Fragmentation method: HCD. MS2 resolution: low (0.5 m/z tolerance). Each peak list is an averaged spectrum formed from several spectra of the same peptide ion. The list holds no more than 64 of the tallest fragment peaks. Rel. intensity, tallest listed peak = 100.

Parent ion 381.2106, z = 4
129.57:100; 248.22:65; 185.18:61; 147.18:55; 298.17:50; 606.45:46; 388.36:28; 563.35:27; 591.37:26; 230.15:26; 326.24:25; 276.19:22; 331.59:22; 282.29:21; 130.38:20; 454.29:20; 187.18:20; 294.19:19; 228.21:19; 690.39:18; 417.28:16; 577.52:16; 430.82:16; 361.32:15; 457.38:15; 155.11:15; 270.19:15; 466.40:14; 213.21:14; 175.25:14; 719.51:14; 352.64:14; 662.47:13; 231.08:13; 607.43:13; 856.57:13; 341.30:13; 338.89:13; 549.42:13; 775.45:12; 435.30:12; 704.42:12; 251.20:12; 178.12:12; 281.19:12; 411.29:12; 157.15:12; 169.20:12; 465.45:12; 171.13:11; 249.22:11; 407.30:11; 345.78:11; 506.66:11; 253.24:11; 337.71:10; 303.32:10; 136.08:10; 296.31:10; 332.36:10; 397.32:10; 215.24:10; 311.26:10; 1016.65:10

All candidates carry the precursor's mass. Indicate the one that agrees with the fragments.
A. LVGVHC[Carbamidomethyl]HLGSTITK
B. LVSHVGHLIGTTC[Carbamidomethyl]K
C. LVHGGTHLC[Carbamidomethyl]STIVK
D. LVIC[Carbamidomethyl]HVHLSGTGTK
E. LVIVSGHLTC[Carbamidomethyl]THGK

Best fit: A

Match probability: 99%
Annotation:
ion	m/z
y1	147.18
a2	185.18
b2	213.21
y2	248.22
b3	270.19
y3	361.32
y5	549.42
y10++	577.52
y6	606.45
y6 M+1	607.43
y7	719.51
y8	856.57
y9	1016.65